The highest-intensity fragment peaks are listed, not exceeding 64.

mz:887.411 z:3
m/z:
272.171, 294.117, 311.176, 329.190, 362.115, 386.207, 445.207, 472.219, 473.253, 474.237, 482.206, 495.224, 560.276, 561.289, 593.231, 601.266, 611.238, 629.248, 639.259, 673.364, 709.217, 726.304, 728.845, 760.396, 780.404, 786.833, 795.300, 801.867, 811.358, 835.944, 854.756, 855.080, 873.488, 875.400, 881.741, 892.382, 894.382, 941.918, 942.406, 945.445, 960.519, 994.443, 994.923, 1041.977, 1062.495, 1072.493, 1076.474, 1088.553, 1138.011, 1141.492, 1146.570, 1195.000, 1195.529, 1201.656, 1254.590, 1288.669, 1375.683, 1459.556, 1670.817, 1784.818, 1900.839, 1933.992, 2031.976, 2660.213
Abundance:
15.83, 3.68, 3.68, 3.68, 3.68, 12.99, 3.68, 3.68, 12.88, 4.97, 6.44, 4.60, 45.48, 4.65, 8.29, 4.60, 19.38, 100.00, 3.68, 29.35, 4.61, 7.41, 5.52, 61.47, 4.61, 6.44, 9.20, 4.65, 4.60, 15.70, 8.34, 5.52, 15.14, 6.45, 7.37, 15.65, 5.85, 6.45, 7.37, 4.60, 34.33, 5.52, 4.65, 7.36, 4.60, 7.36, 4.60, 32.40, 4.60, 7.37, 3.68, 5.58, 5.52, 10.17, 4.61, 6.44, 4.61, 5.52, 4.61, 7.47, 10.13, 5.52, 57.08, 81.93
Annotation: 272.17 [y2], 294.12 [b3-H2O], 473.25 [y4], 482.21 [b5-H2O], 495.22 [b10-H3PO4++], 560.28 [y5], 611.24 [b6-H2O], 629.25 [b6], 673.36 [y6], 726.30 [b7], 760.40 [y7], 786.83 [b15++], 801.87 [b16-H3PO4++], 835.94 [y16++], 854.76 [precursor-H3PO4+++], 873.49 [y8], 881.74 [precursor-NH3+++], 892.38 [b9-H3PO4], 894.38 [b17++], 941.92 [b18-H2O++], 942.41 [b18-NH3++], 945.45 [b19-H3PO4++], 960.52 [y9], 994.44 [b19++], 1041.98 [b20-H2O++], 1072.49 [y20-NH3++], 1088.55 [y10], 1138.01 [b22++], 1201.66 [y11], 1288.67 [y12], 1459.56 [b14], 1900.84 [b18], 1933.99 [y19-H3PO4], 2031.98 [y19], 2660.21 [precursor]
Plausible peptides: {"HSSSTEPPS(ph)PPTSSLQSLSISSNPR": "98%"}
Elemental formula: C107H175N32O45P; Theoretical neutral mass: 2659.2127 Da; Precursor neutral mass: 2659.211 Da; Residues the ladder does not order: H1-E6, P8-S9, P10-S13, P24-R25

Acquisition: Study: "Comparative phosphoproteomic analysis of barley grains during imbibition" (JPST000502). Recorded for this sample: organism: Hordeum vulgare; strain: Golden Promise; material: embryo; extract: phosphopeptide enrichment (HAMMOC, titania). The protein sample was treated with trypsin for digestion. The instrument was TripleTOF 5600.